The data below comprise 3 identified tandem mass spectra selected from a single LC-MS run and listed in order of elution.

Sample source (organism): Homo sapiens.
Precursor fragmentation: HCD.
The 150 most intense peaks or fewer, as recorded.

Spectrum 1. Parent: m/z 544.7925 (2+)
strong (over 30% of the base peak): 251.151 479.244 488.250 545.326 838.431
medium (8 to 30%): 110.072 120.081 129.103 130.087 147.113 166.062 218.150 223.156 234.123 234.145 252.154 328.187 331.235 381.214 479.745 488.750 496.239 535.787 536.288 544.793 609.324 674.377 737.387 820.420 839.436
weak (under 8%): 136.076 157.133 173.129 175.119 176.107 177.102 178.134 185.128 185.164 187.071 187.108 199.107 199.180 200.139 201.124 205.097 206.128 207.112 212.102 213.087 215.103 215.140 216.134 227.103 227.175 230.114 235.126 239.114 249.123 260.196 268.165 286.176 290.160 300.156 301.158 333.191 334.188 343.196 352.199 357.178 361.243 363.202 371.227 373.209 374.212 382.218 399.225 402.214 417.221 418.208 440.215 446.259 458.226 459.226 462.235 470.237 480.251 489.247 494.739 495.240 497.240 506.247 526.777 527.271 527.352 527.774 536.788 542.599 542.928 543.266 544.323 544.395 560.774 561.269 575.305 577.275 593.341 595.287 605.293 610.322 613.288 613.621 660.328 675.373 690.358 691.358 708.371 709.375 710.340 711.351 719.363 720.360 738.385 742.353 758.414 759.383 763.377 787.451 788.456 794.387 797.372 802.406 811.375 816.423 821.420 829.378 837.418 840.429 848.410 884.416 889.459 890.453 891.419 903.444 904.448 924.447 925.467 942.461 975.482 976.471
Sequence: LHTQLDFSK 99%
Interpreted peaks: immonium H = 110.072, immonium F = 120.081, y1-H2O+ = 129.103, y1-NH3+ = 130.087, y1+ = 147.113, internal TQ-H2O = 212.102, y2-H2O+ = 216.134, a2+ = 223.156, internal TQ = 230.114, y2+ = 234.145, internal HT = 239.114, b2+ = 251.151, b2+ iso1 = 252.154, b3-H2O+ = 334.188, internal TQL = 343.196, b3+ = 352.199, internal QLD = 357.178, y3-H2O+ = 363.202, y3+ = 381.214, y3+ iso1 = 382.218, internal TQLD = 458.226, internal TQLD iso1 = 459.226, y8-H2O++ = 479.244, y8-H2O++ iso1 = 479.745, y8-H2O++ iso2 = 480.251, y8++ = 488.250, y8++ iso1 = 488.750, y8++ iso2 = 489.247, y4+ = 496.239, y4+ iso1 = 497.240, p-H2O++ = 535.787, p-H2O++ iso1 = 536.288, p-H2O++ iso2 = 536.788, p++ = 544.793, b5+ = 593.341, y5+ = 609.324, y5+ iso1 = 610.322, b6-H2O+ = 690.358, b6-H2O+ iso1 = 691.358, b6+ = 708.371, b6+ iso1 = 709.375, y6-NH3+ = 720.360, y6+ = 737.387, y6+ iso1 = 738.385, y7-H2O+ = 820.420, y7-H2O+ iso1 = 821.420, b7-H2O+ = 837.418, y7+ = 838.431, y7+ iso1 = 839.436, b8+ = 942.461, y8+ = 975.482

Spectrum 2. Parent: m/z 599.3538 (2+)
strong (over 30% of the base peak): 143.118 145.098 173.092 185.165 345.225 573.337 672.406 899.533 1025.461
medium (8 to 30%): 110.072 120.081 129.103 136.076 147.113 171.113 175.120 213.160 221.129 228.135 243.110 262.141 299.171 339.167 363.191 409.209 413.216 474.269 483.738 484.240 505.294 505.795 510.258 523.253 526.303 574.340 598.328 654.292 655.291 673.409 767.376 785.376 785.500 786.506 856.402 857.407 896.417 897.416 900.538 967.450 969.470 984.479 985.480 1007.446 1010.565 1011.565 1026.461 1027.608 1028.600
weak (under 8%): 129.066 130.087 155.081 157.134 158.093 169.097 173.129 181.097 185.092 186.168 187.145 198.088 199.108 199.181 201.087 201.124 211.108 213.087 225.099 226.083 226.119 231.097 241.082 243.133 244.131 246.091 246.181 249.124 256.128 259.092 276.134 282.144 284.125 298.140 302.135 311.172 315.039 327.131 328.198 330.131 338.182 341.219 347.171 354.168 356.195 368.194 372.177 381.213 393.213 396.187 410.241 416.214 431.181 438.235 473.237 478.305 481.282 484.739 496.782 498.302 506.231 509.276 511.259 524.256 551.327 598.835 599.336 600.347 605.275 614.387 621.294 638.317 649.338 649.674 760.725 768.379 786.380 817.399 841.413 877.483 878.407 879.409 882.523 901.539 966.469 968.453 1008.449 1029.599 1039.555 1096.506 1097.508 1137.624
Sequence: AVQNLVVEGLR 99%
Interpreted peaks: a2+ = 143.118, y1-NH3+ = 158.093, b2+ = 171.113, y1+ = 175.120, b3-NH3+ = 282.144, b3+ = 299.171, y3-NH3+ = 328.198, y3+ = 345.225, internal QNL = 356.195, b4-NH3+ = 396.187, b4+ = 413.216, y4+ = 474.269, a5+ = 498.302, y9-H2O++ = 505.294, y9-H2O++ iso1 = 505.795, b5-NH3+ = 509.276, b5+ = 526.303, y5+ = 573.337, y5+ iso1 = 574.340, y6+ = 672.406, y6+ iso1 = 673.409, y8+ = 899.533, y8+ iso1 = 900.538, y8+ iso2 = 901.539, y9-NH3+ = 1010.565, y9-NH3+ iso1 = 1011.565

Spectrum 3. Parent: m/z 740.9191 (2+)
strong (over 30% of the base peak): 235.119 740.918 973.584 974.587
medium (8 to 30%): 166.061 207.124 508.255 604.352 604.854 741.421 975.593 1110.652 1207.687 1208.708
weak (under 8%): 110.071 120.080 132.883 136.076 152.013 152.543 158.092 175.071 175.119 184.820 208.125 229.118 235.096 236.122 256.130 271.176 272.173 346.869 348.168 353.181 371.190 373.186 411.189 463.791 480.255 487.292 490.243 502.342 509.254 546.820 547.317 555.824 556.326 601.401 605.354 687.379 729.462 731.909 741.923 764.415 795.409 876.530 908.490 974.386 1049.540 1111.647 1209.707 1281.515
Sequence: SSVPHPFQVTLLR 99%
Interpreted peaks: immonium H = 110.071, immonium F = 120.080, y1-NH3+ = 158.092, b2+ = 175.071, y1+ = 175.119, internal PH-CO = 207.124, internal PH = 235.119, internal PH iso1 = 236.122, b3-H2O+ = 256.130, y2-NH3+ = 271.176, b4-H2O+ = 353.181, b4+ = 371.190, internal PFQ = 373.186, a5+ = 480.255, y8++ = 487.292, b5-H2O+ = 490.243, y4+ = 502.342, b5+ = 508.255, b5+ iso1 = 509.254, y9-H2O++ = 546.820, y9-H2O++ iso1 = 547.317, y9++ = 555.824, y9++ iso1 = 556.326, y5+ = 601.401, y10++ = 604.352, y10++ iso1 = 604.854, y10++ iso2 = 605.354, y6+ = 729.462, p-H2O++ = 731.909, p++ = 740.918, p++ iso1 = 741.421, p++ iso2 = 741.923, y7+ = 876.530, y8+ = 973.584, y8+ iso1 = 974.587, y8+ iso2 = 975.593, y9+ = 1110.652, y9+ iso1 = 1111.647, y10+ = 1207.687